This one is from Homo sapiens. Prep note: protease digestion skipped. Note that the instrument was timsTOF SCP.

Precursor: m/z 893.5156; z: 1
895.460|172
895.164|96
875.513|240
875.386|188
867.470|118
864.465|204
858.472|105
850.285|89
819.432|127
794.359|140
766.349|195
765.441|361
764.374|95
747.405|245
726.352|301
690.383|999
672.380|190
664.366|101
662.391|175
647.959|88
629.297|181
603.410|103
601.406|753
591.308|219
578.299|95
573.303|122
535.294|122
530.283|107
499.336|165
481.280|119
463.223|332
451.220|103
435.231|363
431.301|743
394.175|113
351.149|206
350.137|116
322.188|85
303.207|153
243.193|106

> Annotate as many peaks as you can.
303.207 is y3+; 350.137 is b3+; 431.301 is y4+; 435.231 is a4+; 463.223 is b4+; 573.303 is b5-H2O+; 591.308 is b5+; 601.406 is y6+; 662.391 is a6+; 672.380 is b6-H2O+; 690.383 is b6+; 747.405 is b7+; 875.513 is precursor-H2O+

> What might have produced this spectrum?
  YEGIKVGK | very high, 99%

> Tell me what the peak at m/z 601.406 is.
m/z 601.406 is assigned as y6+, that is, the last 6 residues (GIKVGK), charge 1+.